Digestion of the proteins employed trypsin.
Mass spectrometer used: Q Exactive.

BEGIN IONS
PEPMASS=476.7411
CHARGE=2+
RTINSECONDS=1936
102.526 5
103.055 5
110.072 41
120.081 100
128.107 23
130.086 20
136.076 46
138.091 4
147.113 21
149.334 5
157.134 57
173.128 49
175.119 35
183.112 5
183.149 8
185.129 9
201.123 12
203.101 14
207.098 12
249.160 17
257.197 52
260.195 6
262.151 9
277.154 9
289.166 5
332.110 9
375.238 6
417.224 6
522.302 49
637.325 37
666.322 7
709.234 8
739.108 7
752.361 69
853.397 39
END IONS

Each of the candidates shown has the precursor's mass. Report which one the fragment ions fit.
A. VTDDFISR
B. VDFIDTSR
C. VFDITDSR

A, that is, VTDDFISR. Match counts for b and y ions: 8 for A, 3 for B and 3 for C.

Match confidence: firm
Fragment annotation: 120.081 (Imm-F) | 752.361 (y6) | 522.302 (y4) | 173.128 (a2) | 853.397 (y7) | 637.325 (y5) | 175.119 (y1) | 201.123 (b2) | 262.151 (y2) | 332.110 (int. TDD) | 375.238 (y3) | 183.112 (b2-H2O)